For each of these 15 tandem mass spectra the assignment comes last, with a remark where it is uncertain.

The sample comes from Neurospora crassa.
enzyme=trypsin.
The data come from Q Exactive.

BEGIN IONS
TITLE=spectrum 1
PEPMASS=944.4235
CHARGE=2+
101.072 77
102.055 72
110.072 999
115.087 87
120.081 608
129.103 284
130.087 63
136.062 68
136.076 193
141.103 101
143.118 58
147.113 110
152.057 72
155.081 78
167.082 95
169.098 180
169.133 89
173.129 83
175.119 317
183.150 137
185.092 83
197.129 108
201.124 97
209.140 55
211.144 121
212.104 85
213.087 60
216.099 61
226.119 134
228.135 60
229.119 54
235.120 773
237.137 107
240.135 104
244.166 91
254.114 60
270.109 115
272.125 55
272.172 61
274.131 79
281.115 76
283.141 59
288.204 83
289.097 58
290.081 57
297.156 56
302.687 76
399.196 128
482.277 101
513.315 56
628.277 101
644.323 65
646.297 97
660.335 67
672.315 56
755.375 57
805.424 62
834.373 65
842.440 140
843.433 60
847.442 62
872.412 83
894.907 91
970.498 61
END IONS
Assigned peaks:
399.196 y4
834.373 y9
235.120 b2
672.315 y7-H2O
274.131 b3-H2O
646.297 b7-H3PO4
270.109 int(PGD)
110.072 imm. H
120.081 imm. F
Proposed sequence: HPGDIGS[Phospho]PIVGSGSFHVGS with an M+1 precursor, probability 60%

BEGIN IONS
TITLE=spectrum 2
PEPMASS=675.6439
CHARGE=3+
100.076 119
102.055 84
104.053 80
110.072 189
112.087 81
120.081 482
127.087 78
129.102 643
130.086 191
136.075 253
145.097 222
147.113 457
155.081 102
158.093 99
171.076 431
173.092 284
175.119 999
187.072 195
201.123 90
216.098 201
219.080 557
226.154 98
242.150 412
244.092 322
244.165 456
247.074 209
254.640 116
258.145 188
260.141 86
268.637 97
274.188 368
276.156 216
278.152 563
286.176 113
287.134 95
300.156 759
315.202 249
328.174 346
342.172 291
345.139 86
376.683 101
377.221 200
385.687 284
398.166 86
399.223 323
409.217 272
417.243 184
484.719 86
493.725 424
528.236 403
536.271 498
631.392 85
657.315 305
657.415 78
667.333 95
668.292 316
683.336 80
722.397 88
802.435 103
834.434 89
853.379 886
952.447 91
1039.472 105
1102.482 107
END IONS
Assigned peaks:
175.119 y1
409.217 y3
668.292 y6
853.379 y8
952.447 y9
1039.472 y10
536.271 b6
268.637 b6 2+
683.336 b7
342.172 b7 2+
385.687 b8 2+
493.725 b10 2+
158.093 y1-NH3
376.683 b8-H2O 2+
484.719 b10-H2O 2+
528.236 b11-H2O 2+
110.072 imm. H
112.087 imm. R-NH3
120.081 imm. F
Proposed sequence: GGR[Methyl]GGHFSTDSVGQGSDFSR, probability 35%

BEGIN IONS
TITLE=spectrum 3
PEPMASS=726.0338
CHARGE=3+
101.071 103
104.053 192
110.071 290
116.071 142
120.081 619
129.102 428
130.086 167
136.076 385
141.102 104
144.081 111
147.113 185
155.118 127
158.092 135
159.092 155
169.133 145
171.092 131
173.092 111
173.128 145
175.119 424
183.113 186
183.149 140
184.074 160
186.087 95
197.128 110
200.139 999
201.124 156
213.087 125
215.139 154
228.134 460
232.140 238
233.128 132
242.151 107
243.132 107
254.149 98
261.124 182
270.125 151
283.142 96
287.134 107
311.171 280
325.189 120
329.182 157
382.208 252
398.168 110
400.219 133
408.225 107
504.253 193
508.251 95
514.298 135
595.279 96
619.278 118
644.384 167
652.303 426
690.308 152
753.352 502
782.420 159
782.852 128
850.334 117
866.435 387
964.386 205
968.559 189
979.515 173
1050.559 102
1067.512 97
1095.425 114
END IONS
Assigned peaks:
175.119 y1
232.140 y2
508.251 y4
595.279 y5
652.303 y6
753.352 y7
866.435 y8
979.515 y9
1050.559 y10
228.134 b2
329.182 b3
400.219 b4
158.092 y1-NH3
311.171 b3-H2O
382.208 b4-H2O
200.139 a2
173.092 int(TA)
197.128 int(IT-H2O)
213.087 int(PD)
215.139 int(IT)
242.151 int(ALG)
120.081 imm. F
Proposed sequence: NITALGASPDGQ[Deamidated]ALLTGSFEGR, probability 55% / NITALGASPDGQALLTGSFEGR with an M+1 precursor, probability 35%

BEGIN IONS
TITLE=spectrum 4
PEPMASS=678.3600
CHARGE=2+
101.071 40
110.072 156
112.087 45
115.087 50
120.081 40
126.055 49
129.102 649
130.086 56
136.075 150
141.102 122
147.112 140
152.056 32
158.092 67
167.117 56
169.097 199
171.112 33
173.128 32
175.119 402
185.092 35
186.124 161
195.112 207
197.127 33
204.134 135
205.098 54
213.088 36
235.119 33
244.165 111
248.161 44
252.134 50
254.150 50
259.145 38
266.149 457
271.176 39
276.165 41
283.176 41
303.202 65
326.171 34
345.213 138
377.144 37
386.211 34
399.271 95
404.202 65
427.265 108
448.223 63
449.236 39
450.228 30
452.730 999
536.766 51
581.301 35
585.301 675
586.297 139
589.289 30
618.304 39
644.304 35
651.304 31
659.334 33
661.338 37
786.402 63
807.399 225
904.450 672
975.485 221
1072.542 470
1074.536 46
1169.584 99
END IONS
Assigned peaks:
175.119 y1
581.301 y5
807.399 y7
404.202 y7 2+
904.450 y8
452.730 y8 2+
975.485 y9
1072.542 y10
1169.584 y11
585.301 y11 2+
186.124 b2
283.176 b3
158.092 y1-NH3
169.097 b2-NH3
266.149 b3-NH3
167.117 int(PP-CO)
195.112 int(PP)
112.087 imm. R-NH3
136.075 imm. Y
Proposed sequence: GKPPAPPEYVGSR with an M+1 precursor, probability 99%
Mods: none | Theoretical neutral mass: 1353.7041 Da

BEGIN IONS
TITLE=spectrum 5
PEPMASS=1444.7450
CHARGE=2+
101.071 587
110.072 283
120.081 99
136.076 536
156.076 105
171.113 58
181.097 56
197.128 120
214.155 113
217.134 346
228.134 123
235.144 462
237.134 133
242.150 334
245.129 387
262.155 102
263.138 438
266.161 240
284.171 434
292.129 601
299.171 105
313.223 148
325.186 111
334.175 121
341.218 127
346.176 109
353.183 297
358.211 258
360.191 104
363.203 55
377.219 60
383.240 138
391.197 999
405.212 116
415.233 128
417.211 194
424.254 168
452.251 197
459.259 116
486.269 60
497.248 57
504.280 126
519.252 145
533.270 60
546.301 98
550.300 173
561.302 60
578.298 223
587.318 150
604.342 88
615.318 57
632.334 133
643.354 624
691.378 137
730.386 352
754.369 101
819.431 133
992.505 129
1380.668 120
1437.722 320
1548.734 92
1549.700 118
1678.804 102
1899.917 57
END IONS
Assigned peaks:
284.171 y2
383.240 y3
546.301 y4
643.354 y5
730.386 y6
1437.722 y12
263.138 b2
391.197 b3
504.280 b4
561.302 b5
632.334 b6
266.161 y2-H2O
1548.734 y13-NH3
245.129 b2-H2O
486.269 b4-H2O
615.318 b6-NH3
235.144 a2
363.203 a3
604.342 a6
171.113 int(IG)
214.155 int(QI-CO)
237.134 int(VH)
242.150 int(QI)
292.129 int(YQ)
299.171 int(QIG)
334.175 int(LGY)
358.211 int(PFL)
360.191 int(PYV)
405.212 int(YQI)
415.233 int(PFLG)
497.248 int(PYVH)
578.298 int(PFLGY)
691.378 int(PFLGYL)
101.071 imm. Q
110.072 imm. H
120.081 imm. F
136.076 imm. Y
Proposed sequence: VYQIGAPFLGYLQGPYQYVSPYVHK with an M+1 precursor, probability 80% / VYQIGAPFLGYLQ[Deamidated]GPYQYVSPYVHK, probability 15%

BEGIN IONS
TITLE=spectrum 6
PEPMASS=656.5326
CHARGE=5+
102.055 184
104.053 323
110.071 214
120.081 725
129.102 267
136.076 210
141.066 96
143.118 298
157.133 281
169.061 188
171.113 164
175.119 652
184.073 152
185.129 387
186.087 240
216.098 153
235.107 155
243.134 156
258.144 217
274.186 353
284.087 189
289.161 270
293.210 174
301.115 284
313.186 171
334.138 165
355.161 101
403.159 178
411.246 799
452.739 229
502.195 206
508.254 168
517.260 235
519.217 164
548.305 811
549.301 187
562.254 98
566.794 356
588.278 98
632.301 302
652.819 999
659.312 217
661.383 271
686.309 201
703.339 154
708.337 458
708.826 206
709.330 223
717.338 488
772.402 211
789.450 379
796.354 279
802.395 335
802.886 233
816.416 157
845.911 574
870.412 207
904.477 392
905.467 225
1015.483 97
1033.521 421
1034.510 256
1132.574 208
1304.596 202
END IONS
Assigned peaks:
175.119 y1
274.186 y2
411.246 y3
548.305 y4
661.383 y5
789.450 y6
904.477 y7
452.739 y7 2+
1033.521 y8
517.260 y8 2+
1132.574 y9
566.794 y9 2+
652.819 y11 2+
717.338 y12 2+
802.395 y14 2+
845.911 y15 2+
186.087 b2
301.115 b3
519.217 b5
632.301 b6
703.339 b7
816.416 b8
508.254 y8-H2O 2+
708.337 y12-H2O 2+
708.826 y12-NH3 2+
169.061 b2-NH3
284.087 b3-NH3
502.195 b5-NH3
686.309 b7-NH3
143.118 int(GL-CO)
157.133 int(AL-CO)
171.113 int(GL)
185.129 int(AL)
216.098 int(NT)
243.134 int(LE)
258.144 int(ISG)
313.186 int(QLA)
334.138 int(DFA)
102.055 imm. E
104.053 imm. M
110.071 imm. H
120.081 imm. F
709.330 y12-NH3 2+ 13C
Proposed sequence: ANDFALALNTMQLAISGLEGDVEDQLHHVR with an M+1 precursor, probability 90% / ANDFALALN[Deamidated]TMQLAISGLEGDVEDQLHHVR, probability 5%
Mods: none | Theoretical neutral mass: 3276.6197 Da

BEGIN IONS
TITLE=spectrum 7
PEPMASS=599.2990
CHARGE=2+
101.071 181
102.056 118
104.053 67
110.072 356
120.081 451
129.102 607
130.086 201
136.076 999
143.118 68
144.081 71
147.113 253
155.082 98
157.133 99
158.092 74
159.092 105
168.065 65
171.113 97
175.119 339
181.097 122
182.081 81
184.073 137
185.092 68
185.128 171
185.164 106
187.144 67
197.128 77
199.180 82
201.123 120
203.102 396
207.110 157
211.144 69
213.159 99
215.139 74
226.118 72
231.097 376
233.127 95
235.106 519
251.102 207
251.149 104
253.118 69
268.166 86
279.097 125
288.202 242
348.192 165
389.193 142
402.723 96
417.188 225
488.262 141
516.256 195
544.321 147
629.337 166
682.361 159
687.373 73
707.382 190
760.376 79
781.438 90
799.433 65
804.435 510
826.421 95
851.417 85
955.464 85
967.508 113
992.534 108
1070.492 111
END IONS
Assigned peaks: -
Proposed sequence: unknown

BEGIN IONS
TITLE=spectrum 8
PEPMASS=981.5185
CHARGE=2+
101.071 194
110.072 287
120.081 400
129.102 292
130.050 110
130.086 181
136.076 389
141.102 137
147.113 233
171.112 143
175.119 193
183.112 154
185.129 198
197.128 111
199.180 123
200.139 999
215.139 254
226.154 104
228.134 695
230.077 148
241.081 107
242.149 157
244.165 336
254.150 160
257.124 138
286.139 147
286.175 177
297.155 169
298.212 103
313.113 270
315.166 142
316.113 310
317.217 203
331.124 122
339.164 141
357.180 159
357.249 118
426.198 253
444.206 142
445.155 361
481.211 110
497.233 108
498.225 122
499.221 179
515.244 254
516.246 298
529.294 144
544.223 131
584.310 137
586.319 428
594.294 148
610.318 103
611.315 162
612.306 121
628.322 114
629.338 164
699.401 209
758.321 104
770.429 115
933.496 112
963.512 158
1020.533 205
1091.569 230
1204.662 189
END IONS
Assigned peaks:
147.113 y1
317.217 y3
529.294 y5
586.319 y6
699.401 y7
770.429 y8
933.496 y9
1020.533 y10
1091.569 y11
1204.662 y12
228.134 b2
315.166 b3
129.102 y1-H2O
130.086 y1-NH3
629.338 y13-H2O 2+
297.155 b3-H2O
200.139 a2
242.149 int(ALG)
286.139 int(SPT)
136.076 imm. Y
Proposed sequence: NISSPTSALASYALGPDGLK, probability 99%
Mods: none | Theoretical neutral mass: 1961.0106 Da

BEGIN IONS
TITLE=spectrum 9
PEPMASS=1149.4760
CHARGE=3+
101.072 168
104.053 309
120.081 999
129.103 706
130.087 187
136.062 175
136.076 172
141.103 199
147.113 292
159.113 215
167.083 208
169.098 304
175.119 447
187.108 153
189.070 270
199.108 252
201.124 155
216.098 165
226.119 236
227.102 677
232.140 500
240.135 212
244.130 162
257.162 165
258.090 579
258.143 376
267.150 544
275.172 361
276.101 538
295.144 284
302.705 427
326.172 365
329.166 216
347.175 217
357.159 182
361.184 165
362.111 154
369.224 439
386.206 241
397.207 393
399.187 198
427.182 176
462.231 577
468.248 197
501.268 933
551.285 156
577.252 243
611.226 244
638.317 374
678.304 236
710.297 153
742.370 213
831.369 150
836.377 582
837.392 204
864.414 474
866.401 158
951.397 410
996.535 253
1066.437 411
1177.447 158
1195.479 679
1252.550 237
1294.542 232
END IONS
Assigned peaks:
147.113 y1
275.172 y2
551.285 y4
638.317 y5
864.414 y7
189.070 b2
276.101 b3
129.103 y1-H2O
130.087 y1-NH3
257.162 y2-H2O
258.143 y2-NH3
386.206 y3-H2O
1252.550 y11-H3PO4
258.090 b3-H2O
357.159 b4-H2O
226.119 int(GSV-H2O)
244.130 int(GSV)
101.072 imm. Q
104.053 imm. M
120.081 imm. F
Proposed sequence: MGSVNSQTNASITDKDDAGAMGMMS[Phospho]PESFEQK with an M+2 precursor, probability 85%
Mods: phosphorylation on S25 | Theoretical neutral mass: 3443.4027 Da

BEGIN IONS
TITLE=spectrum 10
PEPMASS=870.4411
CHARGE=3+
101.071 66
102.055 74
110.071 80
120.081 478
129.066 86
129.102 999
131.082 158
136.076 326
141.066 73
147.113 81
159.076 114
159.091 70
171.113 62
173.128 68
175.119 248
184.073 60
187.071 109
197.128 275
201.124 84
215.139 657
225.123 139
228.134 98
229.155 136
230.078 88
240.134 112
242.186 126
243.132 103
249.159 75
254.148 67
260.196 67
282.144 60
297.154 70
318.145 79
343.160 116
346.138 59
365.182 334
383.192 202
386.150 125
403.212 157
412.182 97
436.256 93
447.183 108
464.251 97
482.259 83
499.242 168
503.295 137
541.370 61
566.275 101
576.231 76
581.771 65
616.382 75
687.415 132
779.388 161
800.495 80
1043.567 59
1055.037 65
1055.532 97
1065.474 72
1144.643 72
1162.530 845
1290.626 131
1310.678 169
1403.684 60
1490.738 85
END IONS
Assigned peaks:
175.119 y1
403.212 y3
566.275 y4
779.388 y6
1065.474 y9
1162.530 y10
581.771 y10 2+
1290.626 y11
1490.738 y13
1055.037 y18 2+
243.132 b2
225.123 b2-H2O
282.144 b3-H2O
383.192 b4-H2O
482.259 b5-H2O
102.055 a1
215.139 a2
343.160 int(LDN)
136.076 imm. Y
1055.532 y18 2+ 13C
Proposed sequence: EIGTVYLDNLSLKPGNDNVYPMR with an M+1 precursor, probability 95% / EIGTVYLDN[Deamidated]LSLKPGNDNVYPMR, probability 5%
Mods: none | Theoretical neutral mass: 2607.3003 Da

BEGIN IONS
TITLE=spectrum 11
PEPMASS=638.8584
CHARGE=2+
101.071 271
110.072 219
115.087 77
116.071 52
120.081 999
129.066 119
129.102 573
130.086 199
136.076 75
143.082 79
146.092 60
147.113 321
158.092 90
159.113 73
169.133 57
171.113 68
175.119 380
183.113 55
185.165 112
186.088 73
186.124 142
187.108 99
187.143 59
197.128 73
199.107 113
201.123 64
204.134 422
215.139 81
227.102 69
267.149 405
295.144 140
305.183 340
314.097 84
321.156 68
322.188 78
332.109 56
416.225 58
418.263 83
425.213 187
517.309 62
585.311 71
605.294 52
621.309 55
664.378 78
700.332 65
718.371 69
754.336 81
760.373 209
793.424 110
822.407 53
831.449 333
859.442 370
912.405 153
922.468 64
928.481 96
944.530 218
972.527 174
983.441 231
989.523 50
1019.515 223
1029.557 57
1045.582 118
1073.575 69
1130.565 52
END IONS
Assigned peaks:
147.113 y1
204.134 y2
305.183 y3
418.263 y4
143.082 b2
760.373 b7
859.442 b8
972.527 b9
1073.575 b10
129.102 y1-H2O
130.086 y1-NH3
186.124 y2-H2O
187.108 y2-NH3
115.087 a2
831.449 a8
944.530 a9
1045.582 a10
120.081 imm. F
Proposed sequence: AANRFE[Methyl]GVLTGK, probability 45% / AANR[Methyl]FEGVLTGK, probability 40%

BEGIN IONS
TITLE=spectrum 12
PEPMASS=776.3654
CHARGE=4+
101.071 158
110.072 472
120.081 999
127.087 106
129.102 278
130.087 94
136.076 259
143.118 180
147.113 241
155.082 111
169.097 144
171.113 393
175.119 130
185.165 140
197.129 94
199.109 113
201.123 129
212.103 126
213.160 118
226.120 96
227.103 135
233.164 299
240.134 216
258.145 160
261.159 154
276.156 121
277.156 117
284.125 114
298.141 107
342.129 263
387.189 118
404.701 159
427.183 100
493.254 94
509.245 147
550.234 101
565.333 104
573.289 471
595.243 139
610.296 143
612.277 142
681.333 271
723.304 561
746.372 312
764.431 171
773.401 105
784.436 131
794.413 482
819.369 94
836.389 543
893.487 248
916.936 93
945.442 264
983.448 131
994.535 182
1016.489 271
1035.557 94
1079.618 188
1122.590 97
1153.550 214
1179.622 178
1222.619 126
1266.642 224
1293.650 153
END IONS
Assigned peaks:
147.113 y1
276.156 y2
573.289 y5
773.401 y7
945.442 y9
1016.489 y10
1153.550 y11
746.372 y15 2+
916.936 y18 2+
595.243 b5
723.304 b6
836.389 b7
983.448 b8
129.102 y1-H2O
130.087 y1-NH3
258.145 y2-H2O
387.189 y3-H2O
819.369 b7-NH3
127.087 int(GP-CO)
143.118 int(AV-CO)
155.082 int(GP)
169.097 int(PA)
171.113 int(AV)
199.109 int(PE-CO)
201.123 int(SL)
227.103 int(PE)
233.164 int(IF-CO)
240.134 int(PAA)
261.159 int(IF)
284.125 int(GPE)
298.141 int(PAE)
342.129 int(PED)
427.183 int(PAEE)
493.254 int(LHNQ)
101.071 imm. Q
110.072 imm. H
120.081 imm. F
Proposed sequence: DDLHNQIFQTGPEDPAAVHAGDSLPAEEK with an M+1 precursor, probability 85% / DDLHNQIFQ[Deamidated]TGPEDPAAVHAGDSLPAEEK, probability 5%
Mods: none | Theoretical neutral mass: 3100.4374 Da

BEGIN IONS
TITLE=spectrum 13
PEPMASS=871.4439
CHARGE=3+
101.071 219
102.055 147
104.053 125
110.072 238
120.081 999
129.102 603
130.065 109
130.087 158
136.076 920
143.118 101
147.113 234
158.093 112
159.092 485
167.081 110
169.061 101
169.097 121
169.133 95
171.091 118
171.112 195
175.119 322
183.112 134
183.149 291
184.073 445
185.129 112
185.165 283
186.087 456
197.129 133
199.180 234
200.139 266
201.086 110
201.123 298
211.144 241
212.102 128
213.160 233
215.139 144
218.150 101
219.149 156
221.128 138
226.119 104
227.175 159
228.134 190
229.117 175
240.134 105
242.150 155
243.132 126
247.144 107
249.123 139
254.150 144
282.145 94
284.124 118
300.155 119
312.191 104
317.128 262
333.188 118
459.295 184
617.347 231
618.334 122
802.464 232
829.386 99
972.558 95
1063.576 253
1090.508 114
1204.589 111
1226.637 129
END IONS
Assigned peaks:
147.113 y1
218.150 y2
459.295 y5
1063.576 y11
1226.637 y12
186.087 b2
129.102 y1-H2O
130.087 y1-NH3
200.139 y2-H2O
201.123 y2-NH3
169.061 b2-NH3
282.145 b3-NH3
158.093 a2
242.150 int(AVA)
101.071 imm. Q
102.055 imm. E
120.081 imm. F
136.076 imm. Y
159.092 imm. W
Proposed sequence: GQLESQGWAVATGVYGGETFIGAIAK with an M+2 precursor, probability 50% / GQLESQ[Deamidated]GWAVATGVYGGETFIGAIAK with an M+1 precursor, probability 5%

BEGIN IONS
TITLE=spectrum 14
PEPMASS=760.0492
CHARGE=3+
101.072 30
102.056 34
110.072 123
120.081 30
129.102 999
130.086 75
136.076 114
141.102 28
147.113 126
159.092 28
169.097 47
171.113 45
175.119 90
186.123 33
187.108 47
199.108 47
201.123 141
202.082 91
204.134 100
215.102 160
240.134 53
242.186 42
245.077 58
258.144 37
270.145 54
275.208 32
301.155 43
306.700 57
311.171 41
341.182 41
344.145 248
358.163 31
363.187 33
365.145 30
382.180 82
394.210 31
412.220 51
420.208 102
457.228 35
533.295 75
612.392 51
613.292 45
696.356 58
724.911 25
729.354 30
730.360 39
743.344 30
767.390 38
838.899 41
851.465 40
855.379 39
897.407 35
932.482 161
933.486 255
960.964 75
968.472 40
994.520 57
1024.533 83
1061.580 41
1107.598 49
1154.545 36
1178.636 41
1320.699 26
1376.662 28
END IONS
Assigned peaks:
147.113 y1
363.187 y3
420.208 y4
533.295 y5
696.356 y6
767.390 y7
1024.533 y10
1376.662 y13
838.899 y15 2+
960.964 y17 2+
129.102 y1-H2O
130.086 y1-NH3
258.144 y2-H2O
201.123 a2
101.072 imm. Q
102.056 imm. E
110.072 imm. H
120.081 imm. F
136.076 imm. Y
Proposed sequence: DIKPFHYSHQGSLAYIGSEK with an M+1 precursor, probability 99%
Mods: none | Theoretical neutral mass: 2276.1226 Da

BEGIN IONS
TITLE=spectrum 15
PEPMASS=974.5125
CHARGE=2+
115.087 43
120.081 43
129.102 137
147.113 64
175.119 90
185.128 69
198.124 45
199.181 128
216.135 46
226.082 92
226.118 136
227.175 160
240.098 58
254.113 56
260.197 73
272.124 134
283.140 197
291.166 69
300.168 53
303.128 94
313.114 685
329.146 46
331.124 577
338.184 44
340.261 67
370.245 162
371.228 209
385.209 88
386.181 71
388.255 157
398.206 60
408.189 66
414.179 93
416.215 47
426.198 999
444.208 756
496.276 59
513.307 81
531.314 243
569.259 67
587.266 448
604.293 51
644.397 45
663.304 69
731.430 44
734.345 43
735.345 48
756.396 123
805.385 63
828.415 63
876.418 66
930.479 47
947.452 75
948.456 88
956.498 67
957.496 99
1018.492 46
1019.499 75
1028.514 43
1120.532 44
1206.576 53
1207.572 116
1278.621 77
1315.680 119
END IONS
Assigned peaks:
175.119 y1
663.304 y6
734.345 y7
805.385 y8
876.418 y9
947.452 y10
1018.492 y11
1206.576 y13
227.175 b2
340.261 b3
199.181 a2
735.345 y7 13C
948.456 y10 13C
1019.499 y11 13C
1207.572 y13 13C
Proposed sequence: LILAEQASTAAAAAGTENSR with an M+3 precursor, probability 90%
Mods: none | Theoretical neutral mass: 1943.9912 Da